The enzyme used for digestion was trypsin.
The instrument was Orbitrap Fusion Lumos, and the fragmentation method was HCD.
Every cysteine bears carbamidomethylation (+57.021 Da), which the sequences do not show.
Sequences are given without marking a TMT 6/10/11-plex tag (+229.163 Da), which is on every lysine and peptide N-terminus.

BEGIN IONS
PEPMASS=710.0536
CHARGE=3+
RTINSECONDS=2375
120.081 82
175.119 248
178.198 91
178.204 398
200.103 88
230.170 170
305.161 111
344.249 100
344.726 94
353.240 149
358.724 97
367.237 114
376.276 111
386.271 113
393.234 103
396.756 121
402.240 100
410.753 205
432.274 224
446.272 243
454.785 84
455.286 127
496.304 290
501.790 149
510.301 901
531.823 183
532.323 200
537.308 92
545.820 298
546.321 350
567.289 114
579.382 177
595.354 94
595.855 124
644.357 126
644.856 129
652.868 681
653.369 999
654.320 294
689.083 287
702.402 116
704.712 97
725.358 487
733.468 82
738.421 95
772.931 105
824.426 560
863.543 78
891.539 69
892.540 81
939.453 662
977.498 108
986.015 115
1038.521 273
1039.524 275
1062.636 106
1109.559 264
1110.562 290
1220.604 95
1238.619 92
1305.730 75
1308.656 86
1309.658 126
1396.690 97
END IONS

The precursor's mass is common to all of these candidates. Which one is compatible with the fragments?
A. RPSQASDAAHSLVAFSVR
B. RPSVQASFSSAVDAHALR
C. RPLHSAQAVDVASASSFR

C.

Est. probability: 99%
Fragment ions: {"120.08": "F immonium", "175.12": "y1", "200.10": "int. AQ", "230.17": "intact tag", "305.16": "y2-NH3", "358.72": "b4-NH3++", "367.24": "b4++", "386.27": "b1", "402.24": "b5-NH3++", "410.75": "b5++", "446.27": "b6++", "501.79": "b7-NH3++", "510.30": "b7++", "537.31": "b8-NH3++", "545.82": "b8++", "546.32": "b8++ isotope", "567.29": "y5", "579.38": "b3-NH3", "595.35": "b9++", "595.86": "b9++ isotope", "644.36": "b10-NH3++", "644.86": "b10-NH3++ isotope", "652.87": "b10++", "653.37": "b10++ isotope", "654.32": "y6", "702.40": "b11++", "725.36": "y7", "733.47": "b4", "824.43": "y8", "863.54": "a6", "891.54": "b6", "939.45": "y9", "1038.52": "y10", "1039.52": "y10 isotope", "1109.56": "y11", "1110.56": "y11 isotope", "1308.66": "y13", "1309.66": "y13 isotope"}